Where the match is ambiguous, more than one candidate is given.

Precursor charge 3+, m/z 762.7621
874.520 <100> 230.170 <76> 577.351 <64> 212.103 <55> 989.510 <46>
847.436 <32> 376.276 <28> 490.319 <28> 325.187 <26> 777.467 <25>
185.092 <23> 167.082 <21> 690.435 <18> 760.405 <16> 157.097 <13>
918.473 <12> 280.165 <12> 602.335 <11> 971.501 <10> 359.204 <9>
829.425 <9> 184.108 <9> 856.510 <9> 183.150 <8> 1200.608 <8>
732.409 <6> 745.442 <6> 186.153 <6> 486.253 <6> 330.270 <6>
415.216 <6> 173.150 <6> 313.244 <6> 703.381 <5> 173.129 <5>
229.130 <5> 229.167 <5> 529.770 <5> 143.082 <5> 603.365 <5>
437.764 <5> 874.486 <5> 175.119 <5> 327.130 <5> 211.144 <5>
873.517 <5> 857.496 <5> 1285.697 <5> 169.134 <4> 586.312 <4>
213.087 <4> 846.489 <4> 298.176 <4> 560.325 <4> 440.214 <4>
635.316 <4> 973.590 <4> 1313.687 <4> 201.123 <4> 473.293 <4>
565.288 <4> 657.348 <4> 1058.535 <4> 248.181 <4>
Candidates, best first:
* AASGTK(tmt)EDPNLVPSISNK(tmt) [confident, 99%]
Modifications: a TMT 6/10/11-plex tag on K6 and a TMT 6/10/11-plex tag on K18; Monoisotopic mass: 2285.2633 Da; Error: +0.5 ppm; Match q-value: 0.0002; Precursor neutral mass: 2285.264 Da; Residues whose order the peaks leave open: S3-K6, P9-N10
Ion assignments: 143.082 (b2), 157.097 (PS-CO internal), 167.082 (PS-H2O internal), 173.129 (SI-CO internal), 185.092 (PS internal), 201.123 (SI internal), 212.103 (b3-H2O), 213.087 (DP internal), 230.170 (cleaved tag), 280.165 (PSI-H2O internal), 298.176 (PSI internal), 325.187 (PNL internal), 327.130 (DPN internal), 376.276 (y1), 437.764 (y6 2+), 440.214 (DPNL internal), 473.293 (y2-NH3), 486.253 (b8-H2O 2+), 490.319 (y2), 560.325 (y3-NH3), 577.351 (y3), 602.335 (K(tmt)ED internal), 603.365 (SGTK(tmt) internal), 657.348 (b11 2+), 690.435 (y4), 703.381 (TK(tmt)ED internal), 745.442 (b6), 777.467 (y5), 846.489 (a7), 856.510 (y6-H2O), 857.496 (y6-NH3), 874.486 (b7), 874.520 (y6), 971.501 (b8-H2O), 973.590 (y7), 989.510 (b8), 1200.608 (b10), 1285.697 (a11), 1313.687 (b11)

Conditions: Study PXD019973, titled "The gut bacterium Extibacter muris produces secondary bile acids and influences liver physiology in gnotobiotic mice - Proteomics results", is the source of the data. The sample material stems from Mus musculus. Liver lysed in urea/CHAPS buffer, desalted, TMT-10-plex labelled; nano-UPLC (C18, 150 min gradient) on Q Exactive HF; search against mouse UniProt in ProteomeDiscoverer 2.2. The sample: material: liver. Digestion protease: trypsin. These spectra were measured on Q Exactive HF.